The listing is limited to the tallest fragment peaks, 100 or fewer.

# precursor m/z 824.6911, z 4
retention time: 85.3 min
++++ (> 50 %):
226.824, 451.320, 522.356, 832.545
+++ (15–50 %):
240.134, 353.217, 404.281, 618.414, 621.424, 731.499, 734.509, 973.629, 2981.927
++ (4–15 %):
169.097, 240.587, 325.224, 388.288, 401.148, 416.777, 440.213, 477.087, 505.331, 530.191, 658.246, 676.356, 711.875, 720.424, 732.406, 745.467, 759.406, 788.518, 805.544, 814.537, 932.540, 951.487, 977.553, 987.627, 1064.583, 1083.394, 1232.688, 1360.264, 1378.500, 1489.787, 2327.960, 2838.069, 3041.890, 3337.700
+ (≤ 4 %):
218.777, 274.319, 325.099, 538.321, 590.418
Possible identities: {"(tmtpro)-VTILTPGMDEQGNM(ox)SEEGIPAALVAK(tmtpro)": "very strong"}
Monoisotopic mass: 3294.7337 Da
Error: +0.5 ppm
Share of listed intensity explained: 70%
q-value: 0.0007
Precursor neutral mass: 3294.735 Da
Order taken from the database: P6-D9, E10-Q11, G12-I19, P20-A21
What each peak is: 169.10 -> int(PA) | 240.13 -> int(PAA) | 353.22 -> int(IPAA) | 401.15 -> int(PGMD) | 404.28 -> b1 | 451.32 -> y1 | 505.33 -> b2 | 522.36 -> y2 | 530.19 -> int(PGMDE) | 590.42 -> a3 | 618.41 -> b3 | 621.42 -> y3 | 658.25 -> int(PGMDEQ) | 731.50 -> b4 | 734.51 -> y4 | 788.52 -> y5-NH3 | 805.54 -> y5 | 814.54 -> b5-H2O | 832.55 -> b5 | 973.63 -> y7 | 1232.69 -> b9 | 1489.79 -> b11

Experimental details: Proteins were subjected to digestion with trypsin. MS instrument: Orbitrap Fusion Lumos.